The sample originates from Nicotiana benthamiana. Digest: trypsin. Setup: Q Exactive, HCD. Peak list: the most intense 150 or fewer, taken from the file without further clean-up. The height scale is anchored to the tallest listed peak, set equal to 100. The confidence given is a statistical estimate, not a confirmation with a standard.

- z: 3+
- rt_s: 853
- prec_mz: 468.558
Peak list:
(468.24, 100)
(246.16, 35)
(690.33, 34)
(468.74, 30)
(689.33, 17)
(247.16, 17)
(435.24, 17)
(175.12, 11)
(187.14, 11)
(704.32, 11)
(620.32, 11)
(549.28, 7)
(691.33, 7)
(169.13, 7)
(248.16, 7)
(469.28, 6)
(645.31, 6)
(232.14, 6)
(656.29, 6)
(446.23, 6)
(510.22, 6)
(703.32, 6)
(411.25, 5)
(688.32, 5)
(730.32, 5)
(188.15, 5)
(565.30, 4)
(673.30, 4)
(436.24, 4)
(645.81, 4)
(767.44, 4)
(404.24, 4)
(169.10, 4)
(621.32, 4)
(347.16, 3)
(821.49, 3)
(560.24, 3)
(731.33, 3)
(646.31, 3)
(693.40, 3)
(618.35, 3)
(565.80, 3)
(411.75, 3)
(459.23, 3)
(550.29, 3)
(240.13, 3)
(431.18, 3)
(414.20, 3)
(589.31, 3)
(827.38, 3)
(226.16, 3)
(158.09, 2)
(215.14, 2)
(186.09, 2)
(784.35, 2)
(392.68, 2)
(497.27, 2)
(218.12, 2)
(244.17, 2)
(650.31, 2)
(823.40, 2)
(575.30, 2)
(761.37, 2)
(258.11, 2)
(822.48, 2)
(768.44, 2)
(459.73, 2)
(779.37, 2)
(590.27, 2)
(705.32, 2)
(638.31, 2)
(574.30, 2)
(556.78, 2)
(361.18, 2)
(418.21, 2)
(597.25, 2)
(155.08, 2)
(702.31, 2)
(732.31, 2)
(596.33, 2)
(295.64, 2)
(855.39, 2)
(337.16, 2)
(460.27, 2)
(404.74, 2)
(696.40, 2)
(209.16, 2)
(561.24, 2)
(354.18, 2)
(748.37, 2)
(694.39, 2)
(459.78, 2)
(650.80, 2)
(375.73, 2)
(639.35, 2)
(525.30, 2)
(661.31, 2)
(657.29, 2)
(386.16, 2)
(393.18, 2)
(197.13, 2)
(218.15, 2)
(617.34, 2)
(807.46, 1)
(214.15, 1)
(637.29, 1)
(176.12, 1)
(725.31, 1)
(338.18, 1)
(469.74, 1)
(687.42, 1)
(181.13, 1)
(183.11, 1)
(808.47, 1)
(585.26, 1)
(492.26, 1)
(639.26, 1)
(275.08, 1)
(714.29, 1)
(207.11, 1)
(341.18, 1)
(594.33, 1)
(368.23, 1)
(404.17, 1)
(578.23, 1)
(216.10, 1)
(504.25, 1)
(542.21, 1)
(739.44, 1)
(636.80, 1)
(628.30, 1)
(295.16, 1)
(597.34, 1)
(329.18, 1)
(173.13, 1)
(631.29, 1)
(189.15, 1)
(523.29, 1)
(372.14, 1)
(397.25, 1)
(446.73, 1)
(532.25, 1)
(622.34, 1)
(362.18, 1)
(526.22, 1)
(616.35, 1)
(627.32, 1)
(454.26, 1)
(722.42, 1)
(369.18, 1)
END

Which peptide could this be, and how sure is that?
#1 NC[Carbamidomethyl]RPGAQANPYR (99%)

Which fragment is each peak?
y3	435.24
y1	175.12
y5	620.32
y4	549.28
y11^2	645.31
b6	656.29
b4-H2O	510.22
y10^2	565.30
y3 iso1	436.24
y11^2 iso1	645.81
y5 iso1	621.32
y10^2 iso1	565.80
y4 iso1	550.29
b3	431.18
y1-NH3	158.09
b7	784.35
b7^2	392.68
y3^2	218.12
y10-NH3^2	556.78
y3-NH3	418.21
b8	855.39
internal PGAQ	354.18
y6	748.37
b6 iso1	657.29
b7^2 iso1	393.18
y1 iso1	176.12
y2	338.18
b5	585.26
b2	275.08
b3^2	216.10
y11-NH3^2	636.80
a6	628.30
y4-NH3	532.25

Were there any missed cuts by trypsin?
Count: 0.

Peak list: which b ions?
b2, b3, b5, b6, b7 and b8.